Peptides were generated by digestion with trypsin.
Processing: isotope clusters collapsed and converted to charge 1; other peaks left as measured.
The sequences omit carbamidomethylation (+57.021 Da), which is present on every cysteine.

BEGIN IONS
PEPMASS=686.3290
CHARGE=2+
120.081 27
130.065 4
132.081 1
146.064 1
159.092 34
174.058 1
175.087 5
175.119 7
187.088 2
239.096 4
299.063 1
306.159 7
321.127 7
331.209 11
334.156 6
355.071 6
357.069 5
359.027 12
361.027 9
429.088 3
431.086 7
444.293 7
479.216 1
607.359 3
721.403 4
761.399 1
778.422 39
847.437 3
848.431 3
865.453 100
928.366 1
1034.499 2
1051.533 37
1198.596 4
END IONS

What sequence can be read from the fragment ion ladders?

From precursor m/z 686.3290 and charge 2+, the neutral mass comes to 1370.643 Da.

With water plus a proton (19.018) as the starting point, the y ladder from the C-terminus reads:
y1 175.119: +156.101 = R
y(n) 331.209: +156.090 = a gap that could be R, or G + V
y(n) 444.293: +113.084 = L/I
y(n) 607.359: +163.066 = Y
y(n) 721.403: +114.044 = N
y(n) 778.422: +57.019 = G
y(n) 865.453: +87.031 = S
y(n) 1051.533: +186.080 = W
y(n) 1198.596: +147.063 = F
The last y ion falls 173.05 short of MH+, which corresponds to M with the terminal +42.01

b ions read from the N-terminal end; the starting point is a proton (1.007):
b1 174.058: +173.051 = M with the terminal +42.01
b2 321.127: +147.069 = F
b(n) 928.366: +607.239 = a stretch that the mass alone does not identify

What the steps support is [+42.0106]-MFWSGNYL(156.090 Da)R; they leave the rest open. Leu and Ile weigh the same, so both are written L.

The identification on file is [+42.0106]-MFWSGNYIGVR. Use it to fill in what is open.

GV accounts for the 156.090 gap (calc. 156.090).
Peptide mass: 1370.644 Da (calculated).

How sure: 99%
Peak labels: 120.081 -> immonium F, 146.064 -> a1, 159.092 -> immonium W, 174.058 -> b1, 175.119 -> y1, 306.159 -> internal-FW-CO, 321.127 -> b2, 331.209 -> y3, 334.156 -> internal-FW, 444.293 -> y4, 479.216 -> a3, 607.359 -> y5, 721.403 -> y6, 761.399 -> y7-NH3, 778.422 -> y7, 847.437 -> y8-H2O, 848.431 -> y8-NH3, 865.453 -> y8, 928.366 -> b7, 1034.499 -> y9-NH3, 1051.533 -> y9, 1198.596 -> y10